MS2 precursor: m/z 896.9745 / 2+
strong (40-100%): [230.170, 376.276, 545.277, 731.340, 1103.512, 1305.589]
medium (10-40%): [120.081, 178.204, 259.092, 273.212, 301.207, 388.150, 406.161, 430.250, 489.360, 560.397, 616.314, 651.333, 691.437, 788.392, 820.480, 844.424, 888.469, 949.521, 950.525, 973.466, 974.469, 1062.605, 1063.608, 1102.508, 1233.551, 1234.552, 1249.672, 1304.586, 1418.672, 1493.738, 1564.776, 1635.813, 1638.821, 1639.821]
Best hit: [+229.1629]-AEDADIEEMALK[+229.1629] (very strong, 99%)
Modifications: a TMT 6/10/11-plex tag on the N-terminus and a TMT 6/10/11-plex tag on K12
Formula: C71[13C]8H131N15[15N]2O27S
Calculated monoisotopic mass: 1791.9330 Da
Intensity explained: 60%
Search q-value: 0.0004
Protein match: O-phosphoseryl-tRNA(Sec) selenium transferase (Sepsecs, Q6P6M7)
Location: 479-490
Species: Mus musculus
Precursor neutral mass: 1791.934 Da
Residues the ladder does not order: none
Fragment matches: 376.276 y1, 489.360 y2, 560.397 y3, 691.437 y4, 820.480 y5, 949.521 y6, 1062.605 y7, 301.207 b1, 430.250 b2, 545.277 b3, 616.314 b4, 731.340 b5, 844.424 b6, 973.466 b7, 1102.508 b8, 1233.551 b9, 1304.586 b10, 273.212 a1, 259.092 int(EE), 230.170 tag ion, 950.525 y6 isotope, 974.469 b7 isotope

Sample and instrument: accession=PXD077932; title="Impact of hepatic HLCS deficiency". Sample species: Mus musculus. enzyme=trypsin. Instrument: Orbitrap Fusion Lumos; fragmentation: HCD.